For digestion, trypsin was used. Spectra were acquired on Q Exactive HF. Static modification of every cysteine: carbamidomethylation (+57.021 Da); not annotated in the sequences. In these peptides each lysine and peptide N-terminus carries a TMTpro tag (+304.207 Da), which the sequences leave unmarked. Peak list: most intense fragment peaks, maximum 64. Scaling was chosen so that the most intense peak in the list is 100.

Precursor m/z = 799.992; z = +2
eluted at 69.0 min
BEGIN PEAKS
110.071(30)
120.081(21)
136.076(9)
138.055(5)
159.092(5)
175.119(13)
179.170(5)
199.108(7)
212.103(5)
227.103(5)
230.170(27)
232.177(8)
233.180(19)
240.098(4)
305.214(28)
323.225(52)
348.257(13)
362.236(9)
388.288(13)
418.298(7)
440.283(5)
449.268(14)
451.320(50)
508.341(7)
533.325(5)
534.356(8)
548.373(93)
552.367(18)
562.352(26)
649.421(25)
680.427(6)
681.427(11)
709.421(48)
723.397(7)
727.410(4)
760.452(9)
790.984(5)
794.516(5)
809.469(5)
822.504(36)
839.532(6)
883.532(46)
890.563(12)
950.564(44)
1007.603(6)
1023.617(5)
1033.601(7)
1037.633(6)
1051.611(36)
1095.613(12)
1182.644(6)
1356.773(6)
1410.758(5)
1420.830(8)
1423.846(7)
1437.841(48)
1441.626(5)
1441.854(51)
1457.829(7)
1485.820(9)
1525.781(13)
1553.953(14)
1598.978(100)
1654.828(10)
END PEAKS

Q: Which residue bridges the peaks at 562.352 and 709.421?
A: gap=147.069; residue=phenylalanine (F); residue mass=147.068

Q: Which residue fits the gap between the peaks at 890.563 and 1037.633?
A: Between the peaks lies a gap of 147.070, matching phenylalanine (F), for which the residue mass is 147.068.

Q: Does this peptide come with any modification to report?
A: Negative.

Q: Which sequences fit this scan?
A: GSLFLQTPK
Probability correct: 0.99
Competing matches: none found

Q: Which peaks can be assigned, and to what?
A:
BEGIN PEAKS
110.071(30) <?>
120.081(21) <imm. F>
136.076(9) <?>
138.055(5) <?>
159.092(5) <?>
175.119(13) <?>
179.170(5) <?>
199.108(7) <?>
212.103(5) <?>
227.103(5) <?>
230.170(27) <?>
232.177(8) <?>
233.180(19) <?>
240.098(4) <?>
305.214(28) <cleaved tag>
323.225(52) <?>
348.257(13) <?>
362.236(9) <b1>
388.288(13) <?>
418.298(7) <?>
440.283(5) <?>
449.268(14) <b2>
451.320(50) <y1>
508.341(7) <?>
533.325(5) <?>
534.356(8) <a3>
548.373(93) <y2>
552.367(18) <?>
562.352(26) <b3>
649.421(25) <y3>
680.427(6) <?>
681.427(11) <a4>
709.421(48) <b4>
723.397(7) <?>
727.410(4) <?>
760.452(9) <y4-NH3>
790.984(5) <p-H2O++>
794.516(5) <?>
809.469(5) <?>
822.504(36) <b5>
839.532(6) <?>
883.532(46) <?>
890.563(12) <y5>
950.564(44) <b6>
1007.603(6) <?>
1023.617(5) <a7>
1033.601(7) <b7-H2O>
1037.633(6) <y6>
1051.611(36) <b7>
1095.613(12) <?>
1182.644(6) <?>
1356.773(6) <?>
1410.758(5) <?>
1420.830(8) <?>
1423.846(7) <?>
1437.841(48) <?>
1441.626(5) <?>
1441.854(51) <?>
1457.829(7) <?>
1485.820(9) <?>
1525.781(13) <?>
1553.953(14) <?>
1598.978(100) <p>
1654.828(10) <?>
END PEAKS

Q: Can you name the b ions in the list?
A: b1, b2, b3, b4, b5, b6 and b7.